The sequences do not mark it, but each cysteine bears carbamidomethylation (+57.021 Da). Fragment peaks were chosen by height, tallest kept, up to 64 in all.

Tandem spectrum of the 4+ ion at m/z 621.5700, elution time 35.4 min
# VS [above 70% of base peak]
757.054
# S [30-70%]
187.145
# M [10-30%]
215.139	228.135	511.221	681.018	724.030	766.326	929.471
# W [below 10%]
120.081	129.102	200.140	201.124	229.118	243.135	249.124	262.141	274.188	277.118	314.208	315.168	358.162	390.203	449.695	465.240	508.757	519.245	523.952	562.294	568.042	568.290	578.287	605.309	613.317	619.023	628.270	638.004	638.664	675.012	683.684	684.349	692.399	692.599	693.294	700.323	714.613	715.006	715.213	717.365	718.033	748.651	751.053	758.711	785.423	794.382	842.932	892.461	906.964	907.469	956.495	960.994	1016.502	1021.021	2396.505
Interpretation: TIVEEVQDGKVISSREQVHQTT 0.90
PTMs: none; Chemical formula: C104H175N31O39; Calculated monoisotopic mass: 2482.2663 Da; Precursor error: -6.2 ppm; Backbone bonds with an ion: 7 of 21; Protein match: Keratin, type I cytoskeletal 17 (KRT17, Q04695); Measured neutral mass: 2482.251 Da; Order not shown by the fragments: T1-I2, G9-T22
Fragment matches: 187.145 [a(2)+], 200.140 [internal VQ-CO], 201.124 [internal IS], 215.139 [b(2)+], 228.135 [internal VQ], 229.118 [internal VE], 314.208 [b(3)+], 358.162 [internal VEE], 523.952 [y(14)+++], 562.294 [y(15)+++], 568.042 [y(20)++++], 568.290 [y(20)++++ iso1], 638.004 [y(17)+++], 681.018 [y(18)+++], 684.349 [y(12)-NH3++], 724.030 [y(19)+++], 757.054 [y(20)+++], 785.423 [y(14)++], 842.932 [y(15)++], 906.964 [y(16)++], 956.495 [y(17)++], 1021.021 [y(18)++]

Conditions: Source species: Homo sapiens. Peptide fragmentation: HCD.